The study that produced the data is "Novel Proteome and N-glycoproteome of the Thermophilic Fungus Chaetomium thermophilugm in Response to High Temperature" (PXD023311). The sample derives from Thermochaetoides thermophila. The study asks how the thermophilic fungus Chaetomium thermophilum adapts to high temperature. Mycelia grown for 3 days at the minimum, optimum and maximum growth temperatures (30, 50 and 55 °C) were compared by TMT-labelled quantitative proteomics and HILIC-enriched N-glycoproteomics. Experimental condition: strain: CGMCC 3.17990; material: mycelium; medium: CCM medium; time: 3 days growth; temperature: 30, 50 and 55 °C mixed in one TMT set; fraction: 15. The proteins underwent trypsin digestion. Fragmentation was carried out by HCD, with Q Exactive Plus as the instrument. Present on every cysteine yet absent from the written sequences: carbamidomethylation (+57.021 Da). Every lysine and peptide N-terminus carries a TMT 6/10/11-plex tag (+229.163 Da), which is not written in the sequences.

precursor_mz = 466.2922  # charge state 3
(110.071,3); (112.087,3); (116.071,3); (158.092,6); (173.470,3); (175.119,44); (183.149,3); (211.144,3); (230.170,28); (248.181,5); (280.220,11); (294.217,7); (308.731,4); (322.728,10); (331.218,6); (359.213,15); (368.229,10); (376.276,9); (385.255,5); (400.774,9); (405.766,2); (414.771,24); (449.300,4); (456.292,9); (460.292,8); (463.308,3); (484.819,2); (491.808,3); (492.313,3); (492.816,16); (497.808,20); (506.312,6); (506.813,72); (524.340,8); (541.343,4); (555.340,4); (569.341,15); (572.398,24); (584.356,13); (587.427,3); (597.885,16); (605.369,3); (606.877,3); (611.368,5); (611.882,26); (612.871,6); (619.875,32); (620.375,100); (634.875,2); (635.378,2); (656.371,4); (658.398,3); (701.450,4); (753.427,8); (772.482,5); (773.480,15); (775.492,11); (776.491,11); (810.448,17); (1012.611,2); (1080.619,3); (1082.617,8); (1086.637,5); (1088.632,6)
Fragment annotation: [(112.087, "Imm-R-NH3"), (158.092, "y1-NH3"), (175.119, "y1"), (230.170, "cleaved tag"), (294.217, "b1^2"), (322.728, "b2^2"), (368.229, "y3-NH3"), (385.255, "y3"), (405.766, "b4-H2O^2"), (414.771, "b4^2"), (460.292, "p-H2O^3"), (497.808, "b6-H2O^2"), (506.813, "b6^2"), (555.340, "b7^2"), (569.341, "y5"), (587.427, "b1"), (611.882, "b8^2"), (656.371, "y6"), (753.427, "y7"), (810.448, "y8"), (1012.611, "b6")]
Assignment: KGPSPSPLR, secure, 99%
PTMs: only the fixed ones
Molecular formula: C57[13C]8H111N15[15N]2O16
Theoretical neutral mass: 1395.8604 Da
Bond coverage: 7 of 8
From protein: Putative transport protein (CTHT_0049650, G0SBB7)
Residues: 10-18
Protein's organism: Chaetomium thermophilum